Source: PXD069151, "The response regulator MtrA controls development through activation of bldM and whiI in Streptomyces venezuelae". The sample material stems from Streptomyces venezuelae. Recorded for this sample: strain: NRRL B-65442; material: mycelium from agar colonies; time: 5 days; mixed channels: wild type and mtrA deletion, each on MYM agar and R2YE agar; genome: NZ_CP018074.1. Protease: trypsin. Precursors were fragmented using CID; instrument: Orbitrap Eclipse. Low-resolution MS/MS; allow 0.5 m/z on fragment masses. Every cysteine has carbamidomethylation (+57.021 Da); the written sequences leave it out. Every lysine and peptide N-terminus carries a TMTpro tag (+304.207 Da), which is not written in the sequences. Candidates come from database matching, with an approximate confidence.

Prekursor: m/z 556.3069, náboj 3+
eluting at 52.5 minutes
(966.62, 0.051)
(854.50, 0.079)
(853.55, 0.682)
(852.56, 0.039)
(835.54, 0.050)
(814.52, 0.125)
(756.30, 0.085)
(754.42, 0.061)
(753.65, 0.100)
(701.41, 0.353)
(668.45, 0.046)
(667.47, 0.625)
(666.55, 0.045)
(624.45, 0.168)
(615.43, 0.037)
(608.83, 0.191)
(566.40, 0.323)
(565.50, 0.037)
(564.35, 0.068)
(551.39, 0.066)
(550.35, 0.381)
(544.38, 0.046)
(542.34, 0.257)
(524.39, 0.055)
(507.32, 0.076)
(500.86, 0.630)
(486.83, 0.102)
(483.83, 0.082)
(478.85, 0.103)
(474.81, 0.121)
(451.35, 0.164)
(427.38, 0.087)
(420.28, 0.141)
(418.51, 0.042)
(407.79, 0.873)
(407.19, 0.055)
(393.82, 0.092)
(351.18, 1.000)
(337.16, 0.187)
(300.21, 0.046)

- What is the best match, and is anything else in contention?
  {"DSGHIWTDK": "99%"}

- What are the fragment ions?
  b4^2 351.18 | b5^2 407.79 | y4 853.55 | b6^2 500.86 | y3 667.47 | parent-H2O^3 550.35 | b4 701.41 | y2 566.40 | b7-H2O^2 542.34 | b8^2 608.83 | y8^2 624.45 | y1 451.35 | b1 420.28 | b5 814.52 | y5-H2O^2 474.81 | y4^2 427.38 | y5^2 483.83 | y4 13C 854.50 | b2 507.32 | b3 564.35 | y5 966.62 | y4-H2O 835.54 | y3 13C 668.45 | y8-H2O^2 615.43

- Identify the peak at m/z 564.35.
  The peak at m/z 564.35 is b3: the first 3 residues (DSG), charge 1+.

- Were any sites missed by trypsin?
  Missed cleavages: none.

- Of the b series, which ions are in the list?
  b1, b2, b3, b4, b5, b6 and b8.